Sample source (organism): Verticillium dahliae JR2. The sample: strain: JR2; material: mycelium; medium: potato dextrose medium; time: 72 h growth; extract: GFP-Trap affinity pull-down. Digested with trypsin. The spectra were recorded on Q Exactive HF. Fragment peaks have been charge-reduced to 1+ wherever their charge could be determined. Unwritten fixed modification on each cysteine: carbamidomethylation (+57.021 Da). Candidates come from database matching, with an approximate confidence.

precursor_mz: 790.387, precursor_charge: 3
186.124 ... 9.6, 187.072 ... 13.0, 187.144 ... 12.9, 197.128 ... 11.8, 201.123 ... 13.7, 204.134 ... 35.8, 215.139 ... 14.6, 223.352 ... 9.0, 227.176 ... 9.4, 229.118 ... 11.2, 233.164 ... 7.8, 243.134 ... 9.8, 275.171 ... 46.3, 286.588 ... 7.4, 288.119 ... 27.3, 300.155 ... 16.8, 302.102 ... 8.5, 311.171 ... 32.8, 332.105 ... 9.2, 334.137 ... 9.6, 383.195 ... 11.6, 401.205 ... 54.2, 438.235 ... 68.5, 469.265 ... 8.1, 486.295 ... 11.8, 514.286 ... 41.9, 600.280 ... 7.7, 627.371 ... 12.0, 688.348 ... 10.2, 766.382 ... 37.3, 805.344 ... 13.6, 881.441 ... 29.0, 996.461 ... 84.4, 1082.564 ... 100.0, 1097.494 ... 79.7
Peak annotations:
y2 +GK 204.134
y3 +A 275.171
y4 +Y 438.235
y8 881.441
y9 +D 996.461
b2 +IT 215.139
b4 +GE 401.205
b5 +I 514.286
b6 +I 627.371
y2-H2O 186.124
b2-H2O 197.128
b4-H2O 383.195
a2 187.144
a5 486.295
GE internal 187.072
LD-CO internal 201.123
II internal 227.176
LD internal 229.118
EI internal 243.134
TGE internal 288.119
GEI internal 300.155
FAD internal 334.137
Call: ITGEIIFADADNLDTDNIYAGK
Reliability: 90%
Elemental formula: C104H161N25O38
Theoretical neutral mass: 2368.1434 Da
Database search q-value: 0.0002